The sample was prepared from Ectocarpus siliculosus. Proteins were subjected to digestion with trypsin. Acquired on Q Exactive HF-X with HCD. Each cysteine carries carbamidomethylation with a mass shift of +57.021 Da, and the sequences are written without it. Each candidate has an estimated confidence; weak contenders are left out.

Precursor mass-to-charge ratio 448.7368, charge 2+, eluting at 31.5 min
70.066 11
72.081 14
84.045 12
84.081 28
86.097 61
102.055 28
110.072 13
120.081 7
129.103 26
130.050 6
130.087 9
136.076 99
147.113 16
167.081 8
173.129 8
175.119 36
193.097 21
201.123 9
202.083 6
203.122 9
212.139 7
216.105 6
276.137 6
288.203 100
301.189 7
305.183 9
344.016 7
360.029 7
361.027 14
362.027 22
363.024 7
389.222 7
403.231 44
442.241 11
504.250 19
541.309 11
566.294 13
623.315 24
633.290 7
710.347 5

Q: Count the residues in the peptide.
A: Number of residues: 8.

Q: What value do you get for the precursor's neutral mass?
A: Result 895.459 Da; calc: (m/z − 1.00728) × 2.

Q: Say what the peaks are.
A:
| m/z | ion |
|---|---|
| 147.113 | y1 +K |
| 305.183 | y3 +SA |
| 442.241 | y4 +H |
| 541.309 | y5 +V |
| 129.103 | y1-18 |
| 130.087 | y1-17 |
| 201.123 | y2-17 |
| 84.045 | a1 |
| 72.081 | immonium V |
| 84.081 | immonium K-17 |
| 86.097 | immonium L/I |
| 110.072 | immonium H |

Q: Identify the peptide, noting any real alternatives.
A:
#1 [Gln->pyro-Glu]-QMIVHSAK (98%)
Probable co-eluting peptide: KM[Oxidation]IDESGYDIR/3 at m/z 448.21, with y1 175.119, b2 276.137, y2 288.203, b3 389.222, y3 403.231, b4 504.250, y4 566.294, y5 623.315, b5 633.290, y6 710.347